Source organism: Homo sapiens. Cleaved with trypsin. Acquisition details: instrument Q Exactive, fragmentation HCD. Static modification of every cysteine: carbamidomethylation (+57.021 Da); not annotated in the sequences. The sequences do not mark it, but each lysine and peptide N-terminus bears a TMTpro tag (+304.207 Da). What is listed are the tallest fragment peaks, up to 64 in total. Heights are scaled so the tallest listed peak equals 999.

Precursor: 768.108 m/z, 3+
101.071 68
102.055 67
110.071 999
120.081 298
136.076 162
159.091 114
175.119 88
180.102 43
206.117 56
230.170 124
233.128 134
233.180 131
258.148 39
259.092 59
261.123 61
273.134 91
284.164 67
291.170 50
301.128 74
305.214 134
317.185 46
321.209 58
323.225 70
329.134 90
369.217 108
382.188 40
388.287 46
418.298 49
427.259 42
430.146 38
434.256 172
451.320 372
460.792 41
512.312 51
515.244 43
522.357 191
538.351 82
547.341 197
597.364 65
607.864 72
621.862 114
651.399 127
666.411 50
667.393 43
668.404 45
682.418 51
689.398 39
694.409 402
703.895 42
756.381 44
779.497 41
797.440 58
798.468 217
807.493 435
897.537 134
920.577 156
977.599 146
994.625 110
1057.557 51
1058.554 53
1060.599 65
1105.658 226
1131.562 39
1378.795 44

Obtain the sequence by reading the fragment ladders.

Precursor record: m/z 768.108 | charge 3+ | neutral mass 2301.302 Da.

y ions, from the C-terminus, starting at water plus a proton (19.018):
y1 451.320: +432.302 = K(+304.21)
y2 522.357: +71.037 = A
y3 651.399: +129.042 = E
y4 798.468: +147.069 = F
y5 897.537: +99.069 = V
y6 1060.599: +163.062 = Y
MH+ - last y ion: 1241.71 = an open gap

b-ion series, N-terminus onward, starting at 1.007 (a proton):
b1 434.256: +433.249 = E with the terminal +304.21
b2 547.341: +113.085 = L/I
b3 694.409: +147.068 = F
b4 807.493: +113.084 = L/I
b5 920.577: +113.084 = L/I
b6 977.599: +57.022 = G
b7 1105.658: +128.059 = Q

Between the cleavages of b 1105.658 and y 1060.599, by the precursor mass: 137.06 = H

With a calculated mass of 2301.302 Da, ELFLLGQHYVFEAK is the matched peptide. The mass differences alone cannot distinguish L from I.

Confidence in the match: 99%
Fragment ions:
| m/z | ion |
|---|---|
| 101.071 | imm. Q |
| 102.055 | imm. E |
| 110.071 | imm. H |
| 120.081 | imm. F |
| 136.076 | imm. Y |
| 273.134 | internal-HY-CO |
| 301.128 | internal-HY |
| 305.214 | whole tag |
| 434.256 | b1 |
| 451.320 | y1 |
| 522.357 | y2 |
| 547.341 | b2 |
| 621.862 | b8++ |
| 651.399 | y3 |
| 666.411 | a3 |
| 694.409 | b3 |
| 779.497 | a4 |
| 798.468 | y4 |
| 807.493 | b4 |
| 897.537 | y5 |
| 920.577 | b5 |
| 977.599 | b6 |
| 1060.599 | y6 |
| 1105.658 | b7 |